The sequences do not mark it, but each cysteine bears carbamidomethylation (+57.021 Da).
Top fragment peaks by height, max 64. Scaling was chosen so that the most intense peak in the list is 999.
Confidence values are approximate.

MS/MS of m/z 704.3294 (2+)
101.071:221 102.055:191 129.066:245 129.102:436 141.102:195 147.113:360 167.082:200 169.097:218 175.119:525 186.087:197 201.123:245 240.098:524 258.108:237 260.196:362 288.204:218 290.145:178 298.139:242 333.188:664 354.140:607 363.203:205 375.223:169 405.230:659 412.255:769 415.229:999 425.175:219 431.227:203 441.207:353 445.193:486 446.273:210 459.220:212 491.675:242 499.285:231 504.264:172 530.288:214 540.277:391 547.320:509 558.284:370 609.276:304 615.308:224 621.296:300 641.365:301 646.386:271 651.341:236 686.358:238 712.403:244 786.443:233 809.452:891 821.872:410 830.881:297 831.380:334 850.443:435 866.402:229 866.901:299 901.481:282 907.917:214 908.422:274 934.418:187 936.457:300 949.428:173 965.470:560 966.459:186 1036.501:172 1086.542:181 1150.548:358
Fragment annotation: 175.119: y1+ +R, 333.188: y3+ +SA, 446.273: y4+ +I, 547.320: y5+ +T, 646.386: y6+ +V, 850.443: y8+ +GM(+15.99), 965.470: y9+ +D, 1036.501: y10+ +A, 1150.548: y11+ +N, 258.108: b2+ +EQ, 530.288: y5-NH3+, 786.443: y8-CH4SO+, 240.098: b2-H2O+, 354.140: b3-H2O+, 425.175: b4-H2O+, 102.055: a1+, 101.071: immonium Q
Leading candidate: EQNADGM(+15.99)VTISAR - very high, 99%
PTMs: oxidation on M7; Elemental formula: C55H94N18O23S; Calculated monoisotopic mass: 1406.6460 Da; Precursor error: -1.2 ppm; Cleavages seen: 9 of 12; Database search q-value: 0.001; Order not shown by the fragments: E1-Q2, G6-M7, S11-A12

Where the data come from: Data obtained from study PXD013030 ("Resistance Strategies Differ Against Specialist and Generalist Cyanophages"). Conditions of this sample: organism: Synechococcus; treatment: cyanophage infection. Enzyme: trypsin. The mass spectrometer used was Q Exactive, with HCD as the fragmentation method.